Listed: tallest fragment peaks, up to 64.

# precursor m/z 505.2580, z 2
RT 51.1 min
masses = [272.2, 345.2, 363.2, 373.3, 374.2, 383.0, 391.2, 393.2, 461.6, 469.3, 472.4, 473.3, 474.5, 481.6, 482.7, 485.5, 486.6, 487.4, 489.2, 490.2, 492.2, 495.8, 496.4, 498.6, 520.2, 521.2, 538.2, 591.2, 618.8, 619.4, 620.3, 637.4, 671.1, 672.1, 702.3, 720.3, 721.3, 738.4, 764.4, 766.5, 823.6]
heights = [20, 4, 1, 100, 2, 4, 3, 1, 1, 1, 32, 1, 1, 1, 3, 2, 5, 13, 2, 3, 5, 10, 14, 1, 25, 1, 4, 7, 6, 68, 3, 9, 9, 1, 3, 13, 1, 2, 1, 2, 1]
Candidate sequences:
1. EGGFFVTPR | very high, 99%
Theoretical neutral mass: 1008.5029 Da | Precursor error: -1.4 ppm | Explained intensity: 77% | Bond coverage: 5 of 8 | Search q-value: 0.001 | Neutral mass: 1008.501 Da
Fragment assignments: 373.3 (y3+), 619.4 (y5+), 472.4 (y4+), 520.2 (b5-H2O+), 272.2 (y2+), 496.4 (precursor-H2O++), 720.3 (b7-H2O+), 637.4 (b6+), 538.2 (b5+), 391.2 (b4+), 620.3 (y5+ iso1), 374.2 (y3+ iso1), 766.5 (y6+), 738.4 (b7+), 473.3 (y4+ iso1), 721.3 (b7-H2O+ iso1), 521.2 (b5-H2O+ iso1)

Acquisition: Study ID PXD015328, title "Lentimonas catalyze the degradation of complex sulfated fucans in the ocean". Recorded for this sample: organism: Lentimonas sp; material: cells; extract: soluble proteins, in-gel tryptic digest. Digested with trypsin. Note that the data were acquired on LTQ Orbitrap with CID fragmentation. The fragment scans are low resolution (about ±0.5 m/z).